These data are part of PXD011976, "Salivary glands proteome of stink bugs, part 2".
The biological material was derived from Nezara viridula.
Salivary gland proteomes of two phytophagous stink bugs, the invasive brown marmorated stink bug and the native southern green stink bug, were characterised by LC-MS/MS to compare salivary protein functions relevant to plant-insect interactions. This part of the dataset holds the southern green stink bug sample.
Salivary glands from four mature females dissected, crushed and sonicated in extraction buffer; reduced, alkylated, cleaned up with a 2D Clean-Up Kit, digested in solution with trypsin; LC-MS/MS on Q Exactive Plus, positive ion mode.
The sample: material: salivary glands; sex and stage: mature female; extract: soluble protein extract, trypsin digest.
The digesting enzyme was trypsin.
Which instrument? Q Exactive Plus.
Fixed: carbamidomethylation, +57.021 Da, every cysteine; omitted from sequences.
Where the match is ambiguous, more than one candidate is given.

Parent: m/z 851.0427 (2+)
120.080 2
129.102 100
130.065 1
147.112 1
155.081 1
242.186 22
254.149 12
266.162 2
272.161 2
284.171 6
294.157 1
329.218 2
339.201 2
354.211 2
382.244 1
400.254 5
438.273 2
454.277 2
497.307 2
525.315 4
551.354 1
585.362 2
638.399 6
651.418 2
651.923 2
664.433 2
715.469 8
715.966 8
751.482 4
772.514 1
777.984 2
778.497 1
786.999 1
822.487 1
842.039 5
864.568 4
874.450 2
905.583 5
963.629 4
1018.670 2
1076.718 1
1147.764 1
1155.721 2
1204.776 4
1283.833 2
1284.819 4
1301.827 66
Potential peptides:
1. ASLKPGAIVILLAGLHK	0.99
Modifications: none
Chemical formula: C80H141N21O19
Error: -0.2 ppm
Matched intensity: 90%
Cleavages seen: 13 of 16
Organism: Nezara viridula
Precursor neutral mass: 1700.071 Da
Interpreted peaks:
120.080 2 unassigned
129.102 100 y1-H2O
130.065 1 unassigned
147.112 1 y1
155.081 1 internal-PG
242.186 22 internal-LK
254.149 12 b3-H2O
266.162 2 y2-H2O
272.161 2 b3
284.171 6 y2
294.157 1 unassigned
329.218 2 internal-SLK
339.201 2 internal-PGAI
354.211 2 internal-KPGA
382.244 1 b4-H2O
400.254 5 b4
438.273 2 internal-PGAIV
454.277 2 y4
497.307 2 b5
525.315 4 y5
551.354 1 internal-PGAIVI
585.362 2 unassigned
638.399 6 y6
651.418 2 y13++
651.923 2 y13++ iso1
664.433 2 unassigned
715.469 8 y14++
715.966 8 y14++ iso1
751.482 4 y7
772.514 1 unassigned
777.984 2 b16++
778.497 1 unassigned
786.999 1 unassigned
822.487 1 unassigned
842.039 5 parent-H2O++
864.568 4 y8
874.450 2 unassigned
905.583 5 unassigned
963.629 4 y9
1018.670 2 unassigned
1076.718 1 y10
1147.764 1 y11
1155.721 2 unassigned
1204.776 4 y12
1283.833 2 unassigned
1284.819 4 unassigned
1301.827 66 y13